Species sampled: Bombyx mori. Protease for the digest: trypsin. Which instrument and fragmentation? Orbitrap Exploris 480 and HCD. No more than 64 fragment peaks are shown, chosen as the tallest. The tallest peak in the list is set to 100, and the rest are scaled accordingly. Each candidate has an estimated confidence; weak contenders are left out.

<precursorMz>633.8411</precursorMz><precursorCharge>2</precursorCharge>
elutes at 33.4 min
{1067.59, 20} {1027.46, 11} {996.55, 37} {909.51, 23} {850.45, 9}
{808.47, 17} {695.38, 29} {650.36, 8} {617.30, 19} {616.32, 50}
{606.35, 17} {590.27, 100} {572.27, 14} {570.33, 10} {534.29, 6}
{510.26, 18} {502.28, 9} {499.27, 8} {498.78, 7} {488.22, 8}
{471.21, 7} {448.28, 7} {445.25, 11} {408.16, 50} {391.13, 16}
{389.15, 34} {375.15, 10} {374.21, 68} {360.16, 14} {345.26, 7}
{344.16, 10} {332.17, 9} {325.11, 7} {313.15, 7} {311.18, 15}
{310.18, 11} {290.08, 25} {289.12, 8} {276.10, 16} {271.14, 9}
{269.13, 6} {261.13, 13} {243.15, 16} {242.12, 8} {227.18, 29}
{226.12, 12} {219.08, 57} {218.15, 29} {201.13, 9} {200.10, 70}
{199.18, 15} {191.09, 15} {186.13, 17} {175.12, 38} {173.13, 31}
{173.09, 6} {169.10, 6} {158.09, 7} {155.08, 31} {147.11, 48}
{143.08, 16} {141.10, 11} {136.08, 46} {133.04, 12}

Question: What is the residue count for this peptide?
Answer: The peptide is 12 residues long.

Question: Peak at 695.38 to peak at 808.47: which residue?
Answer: gap=113.09; residue=leucine or isoleucine (L/I); residue mass=113.08

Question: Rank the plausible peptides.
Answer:
1. GAAASTIK[+57.0215]YEAK, very likely, 90%

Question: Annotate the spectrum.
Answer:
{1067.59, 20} [y9] {1027.46, 11} [?] {996.55, 37} [y8] {909.51, 23} [y7] {850.45, 9} [?]
{808.47, 17} [y6] {695.38, 29} [y5] {650.36, 8} [?] {617.30, 19} [?] {616.32, 50} [?]
{606.35, 17} [?] {590.27, 100} [?] {572.27, 14} [?] {570.33, 10} [?] {534.29, 6} [y9 2+]
{510.26, 18} [y4] {502.28, 9} [?] {499.27, 8} [y8 2+ iso1] {498.78, 7} [y8 2+] {488.22, 8} [?]
{471.21, 7} [?] {448.28, 7} [?] {445.25, 11} [?] {408.16, 50} [?] {391.13, 16} [?]
{389.15, 34} [?] {375.15, 10} [?] {374.21, 68} [?] {360.16, 14} [?] {345.26, 7} [?]
{344.16, 10} [?] {332.17, 9} [?] {325.11, 7} [?] {313.15, 7} [?] {311.18, 15} [?]
{310.18, 11} [?] {290.08, 25} [?] {289.12, 8} [?] {276.10, 16} [?] {271.14, 9} [b4]
{269.13, 6} [?] {261.13, 13} [?] {243.15, 16} [a4] {242.12, 8} [?] {227.18, 29} [?]
{226.12, 12} [?] {219.08, 57} [?] {218.15, 29} [y2] {201.13, 9} [y2-NH3] {200.10, 70} [b3]
{199.18, 15} [?] {191.09, 15} [?] {186.13, 17} [?] {175.12, 38} [?] {173.13, 31} [?]
{173.09, 6} [?] {169.10, 6} [?] {158.09, 7} [?] {155.08, 31} [?] {147.11, 48} [y1]
{143.08, 16} [?] {141.10, 11} [?] {136.08, 46} [Imm-Y] {133.04, 12} [?]

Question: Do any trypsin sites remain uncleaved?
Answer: Missed sites: 0.

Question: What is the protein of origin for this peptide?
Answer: Apolipophorins (A0A8R2AHC4), residues 1578 to 1589 (shared; other genes: 2).

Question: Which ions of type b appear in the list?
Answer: b3 and b4.